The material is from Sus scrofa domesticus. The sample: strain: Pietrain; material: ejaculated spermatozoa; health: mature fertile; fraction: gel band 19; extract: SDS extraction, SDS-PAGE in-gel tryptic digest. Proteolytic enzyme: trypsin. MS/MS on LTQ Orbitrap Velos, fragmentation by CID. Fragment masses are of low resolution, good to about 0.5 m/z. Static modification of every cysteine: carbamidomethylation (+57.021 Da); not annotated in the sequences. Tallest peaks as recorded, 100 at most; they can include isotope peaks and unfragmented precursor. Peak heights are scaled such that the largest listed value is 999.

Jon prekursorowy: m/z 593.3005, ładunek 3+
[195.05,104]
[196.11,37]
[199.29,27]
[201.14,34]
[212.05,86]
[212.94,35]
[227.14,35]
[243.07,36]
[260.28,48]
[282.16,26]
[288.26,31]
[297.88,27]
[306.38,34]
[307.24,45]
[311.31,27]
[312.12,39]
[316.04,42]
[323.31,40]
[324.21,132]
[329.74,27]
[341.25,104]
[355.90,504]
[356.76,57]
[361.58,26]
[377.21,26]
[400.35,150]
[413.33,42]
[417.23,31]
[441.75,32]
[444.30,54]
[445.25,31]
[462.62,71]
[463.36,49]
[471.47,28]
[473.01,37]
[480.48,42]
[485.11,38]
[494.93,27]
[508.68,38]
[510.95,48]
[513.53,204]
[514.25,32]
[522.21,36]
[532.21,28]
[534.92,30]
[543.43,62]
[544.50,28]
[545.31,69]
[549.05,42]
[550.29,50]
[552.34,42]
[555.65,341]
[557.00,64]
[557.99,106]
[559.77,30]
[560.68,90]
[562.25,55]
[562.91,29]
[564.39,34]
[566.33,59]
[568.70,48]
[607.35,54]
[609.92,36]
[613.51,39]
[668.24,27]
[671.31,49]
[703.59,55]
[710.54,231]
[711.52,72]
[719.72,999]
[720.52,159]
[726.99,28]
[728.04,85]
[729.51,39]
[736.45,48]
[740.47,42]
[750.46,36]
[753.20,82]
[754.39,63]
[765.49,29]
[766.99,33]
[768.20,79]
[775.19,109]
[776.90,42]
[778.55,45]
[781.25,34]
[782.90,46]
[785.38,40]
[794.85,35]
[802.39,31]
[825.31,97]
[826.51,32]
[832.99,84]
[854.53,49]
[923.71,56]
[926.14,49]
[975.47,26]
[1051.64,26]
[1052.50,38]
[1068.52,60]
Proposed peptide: NPEPWETVDPNVPRK, 0.99
Modified residues: none
Formula: C79H120N22O25
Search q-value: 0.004
Measured neutral mass: 1776.880 Da
Stretches of unproven order: P4-E6, N11-V12, P13-K15
Fragment annotation: b2-NH3 (195.05), b2 (212.05), b3-NH3 (324.21), b3 (341.25), y6++ (355.90), y3 (400.35), y9++ (513.53), y14+++ (555.65), y5 (613.51), y6 (710.54), y6 isotope (711.52), y12++ (719.72), b6 (753.20), y13-H2O++ (775.19), y7 (825.31), b7 (854.53), b9 (1068.52)